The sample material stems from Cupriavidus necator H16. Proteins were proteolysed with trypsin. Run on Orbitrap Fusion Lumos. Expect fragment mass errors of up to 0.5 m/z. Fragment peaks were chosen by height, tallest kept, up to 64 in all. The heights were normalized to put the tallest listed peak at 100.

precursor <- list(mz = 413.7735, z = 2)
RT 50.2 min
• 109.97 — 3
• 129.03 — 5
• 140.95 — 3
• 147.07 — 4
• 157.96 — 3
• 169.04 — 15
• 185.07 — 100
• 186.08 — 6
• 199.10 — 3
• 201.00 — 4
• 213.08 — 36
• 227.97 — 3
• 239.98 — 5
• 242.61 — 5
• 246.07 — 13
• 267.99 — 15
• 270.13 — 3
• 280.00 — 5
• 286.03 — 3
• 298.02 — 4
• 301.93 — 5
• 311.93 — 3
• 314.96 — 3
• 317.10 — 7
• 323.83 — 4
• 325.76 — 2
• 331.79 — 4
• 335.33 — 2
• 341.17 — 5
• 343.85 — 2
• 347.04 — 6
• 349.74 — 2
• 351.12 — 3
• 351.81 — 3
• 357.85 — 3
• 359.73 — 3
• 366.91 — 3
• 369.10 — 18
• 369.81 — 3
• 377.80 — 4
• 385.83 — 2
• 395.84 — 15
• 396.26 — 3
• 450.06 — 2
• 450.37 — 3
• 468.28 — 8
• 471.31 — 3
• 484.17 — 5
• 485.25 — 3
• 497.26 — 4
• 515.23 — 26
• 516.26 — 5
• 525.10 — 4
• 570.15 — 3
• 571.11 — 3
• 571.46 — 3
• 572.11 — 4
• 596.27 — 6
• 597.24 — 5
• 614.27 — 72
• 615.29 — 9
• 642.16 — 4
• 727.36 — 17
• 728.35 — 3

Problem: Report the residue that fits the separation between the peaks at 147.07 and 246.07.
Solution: Observed difference: 99.00. Matching residue: valine (V). Residue mass: 99.07.

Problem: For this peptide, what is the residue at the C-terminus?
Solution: Lysine, i.e. K.

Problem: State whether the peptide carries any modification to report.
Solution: The answer is no.

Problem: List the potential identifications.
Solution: VIVTPAVK
Posterior probability: 0.98
Competing matches: nothing close

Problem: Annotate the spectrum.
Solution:
y1-18 129.03
y1 147.07
a2 185.07
b2 213.08
y2 246.07
y3 317.10
y5-18 497.26
y5 515.23
y5 isotope 516.26
y6-18 596.27
y6 614.27
y6 isotope 615.29
y7 727.36
y7 isotope 728.35

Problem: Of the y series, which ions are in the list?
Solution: y1, y2, y3, y5, y6 and y7.

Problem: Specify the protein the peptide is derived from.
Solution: Large ribosomal subunit protein uL3 (rplC, Q0K619), residues 204 to 211.

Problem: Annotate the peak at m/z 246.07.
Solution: The peak at m/z 246.07 is assigned to y2, which represents the last 2 residues (VK), charge 1+.